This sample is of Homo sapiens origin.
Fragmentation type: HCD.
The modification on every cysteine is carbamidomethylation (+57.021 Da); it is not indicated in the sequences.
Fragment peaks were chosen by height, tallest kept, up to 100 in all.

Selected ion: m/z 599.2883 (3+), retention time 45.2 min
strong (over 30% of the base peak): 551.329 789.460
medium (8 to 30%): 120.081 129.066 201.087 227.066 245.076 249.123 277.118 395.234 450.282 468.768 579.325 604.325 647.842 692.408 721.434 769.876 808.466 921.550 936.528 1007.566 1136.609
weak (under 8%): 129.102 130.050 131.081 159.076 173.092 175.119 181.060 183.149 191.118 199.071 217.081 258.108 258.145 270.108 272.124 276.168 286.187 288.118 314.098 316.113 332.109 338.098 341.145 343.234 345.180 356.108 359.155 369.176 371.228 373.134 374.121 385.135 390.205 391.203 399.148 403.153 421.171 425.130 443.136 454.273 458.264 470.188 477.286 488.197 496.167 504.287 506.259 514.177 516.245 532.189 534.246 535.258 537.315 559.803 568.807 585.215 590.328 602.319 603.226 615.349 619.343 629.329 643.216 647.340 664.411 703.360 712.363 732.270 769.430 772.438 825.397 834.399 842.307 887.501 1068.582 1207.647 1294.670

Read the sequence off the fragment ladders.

Precursor neutral mass is 1794.843 Da (m/z 599.2883, charge state 3+).

y ions: C-terminus first, starting mass water plus a proton (19.018):
y1 175.119: +156.101 = R
y3 450.282: +275.163 = a gap that fits F + K (order open)
y4 579.325: +129.043 = E
y5 692.408: +113.083 = L/I
y6 789.460: +97.052 = P
y7 936.528: +147.068 = F
y8 1007.566: +71.038 = A
y9 1136.609: +129.043 = E
y10 1207.647: +71.038 = A
y11 1294.670: +87.023 = S
From the end of the y ladder to the whole peptide (MH+): 501.18 = an unassigned stretch

b ladder as read from the N-terminus, with a proton (1.007) as the base:
b ion 129.066: +128.059 = a gap that fits Q, or A + G (order open)
b ion 258.108: +129.042 = E
b ion 373.134: +115.026 = D

Across the two ladders, b 373.134 to the complement of y 1294.670: 129.05 = E

Result: [gap 128.059]EDESAEAFPLE[gap 275.163]R, incomplete where a mass is shown. Each L may be isoleucine.

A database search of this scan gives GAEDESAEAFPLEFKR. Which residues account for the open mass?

- GA: calculated 128.059, observed 128.059
- FK: calculated 275.163, observed 275.163
Total: 1794.842 Da calculated, 1794.843 Da from the precursor.

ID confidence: very strong, 99%
Peak annotations: y1 = 175.119, y3 = 450.282, y4 = 579.325, y5 = 692.408, y6 = 789.460, y6^2 = 395.234, y7 = 936.528, y7^2 = 468.768, y8 = 1007.566, y8^2 = 504.287, y9 = 1136.609, y9^2 = 568.807, y10 = 1207.647, y10^2 = 604.325, y11 = 1294.670, y11^2 = 647.842, y12^2 = 712.363, y13^2 = 769.876, y14^2 = 834.399, b2 = 129.066, b3 = 258.108, b4 = 373.134, y2-17 = 286.187, y6-17 = 772.438, y9-18^2 = 559.803, y12-18^2 = 703.360, y14-18^2 = 825.397, b9-18 = 842.307, internal-SA-28 = 131.081, internal-SA = 159.076, internal-AE-28 = 173.092, internal-ES-18 = 199.071, internal-AE = 201.087, internal-ES = 217.081, internal-ED-18 = 227.066, internal-ED = 245.076, internal-EF-28 = 249.123, internal-ESA-18 = 270.108, internal-AEA = 272.124, internal-FK = 276.168, internal-EF = 277.118, internal-ESA = 288.118, internal-DES-18 = 314.098, internal-AED = 316.113, internal-DES = 332.109, internal-EDE-18 = 356.108, internal-SAEA = 359.155, internal-EDE = 374.121, internal-LEF = 390.205, internal-PLEFK = 615.349, Imm-F = 120.081